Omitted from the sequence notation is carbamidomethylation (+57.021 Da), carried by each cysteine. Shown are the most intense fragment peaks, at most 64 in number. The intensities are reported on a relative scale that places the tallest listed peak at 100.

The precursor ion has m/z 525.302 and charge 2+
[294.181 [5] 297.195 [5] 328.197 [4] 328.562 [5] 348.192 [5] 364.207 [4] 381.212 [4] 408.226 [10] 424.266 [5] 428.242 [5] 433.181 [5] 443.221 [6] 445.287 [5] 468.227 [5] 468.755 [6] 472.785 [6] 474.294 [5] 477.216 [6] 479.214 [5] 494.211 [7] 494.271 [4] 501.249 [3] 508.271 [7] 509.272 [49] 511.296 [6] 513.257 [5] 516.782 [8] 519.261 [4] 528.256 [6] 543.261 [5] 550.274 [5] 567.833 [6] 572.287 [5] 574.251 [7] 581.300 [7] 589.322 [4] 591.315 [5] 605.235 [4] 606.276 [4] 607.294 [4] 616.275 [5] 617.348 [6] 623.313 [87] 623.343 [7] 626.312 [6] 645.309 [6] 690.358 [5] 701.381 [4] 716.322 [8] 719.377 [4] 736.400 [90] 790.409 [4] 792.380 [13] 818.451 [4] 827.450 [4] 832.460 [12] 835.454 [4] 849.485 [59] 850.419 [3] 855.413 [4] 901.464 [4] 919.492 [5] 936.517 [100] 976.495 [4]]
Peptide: ISLLNTNFK, probability 0.99
Chemical formula: C48H80N12O14
Backbone bonds with an ion: 7 of 8
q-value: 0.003
Protein match: Outer membrane receptor for ferrienterochelin and colicins (SAMN05444388_108106, A0A1M5RDD6)
Location: 37-45
Organism: Flavobacterium johnsoniae
Observed mass: 1048.589 Da
Peptide ends: one end was not made by the enzyme
Ions assigned: 294.181 (y2); 408.226 (y3); 509.272 (y4); 623.313 (y5); 736.400 (y6); 849.485 (y7); 936.517 (y8); 468.755 (y8++); 719.377 (y6-NH3); 832.460 (y7-NH3); 919.492 (y8-NH3)

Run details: This one is from Flavobacterium johnsoniae. Sample details: medium: CYE medium. Protease used: trypsin. Note that the instrument was timsTOF Pro.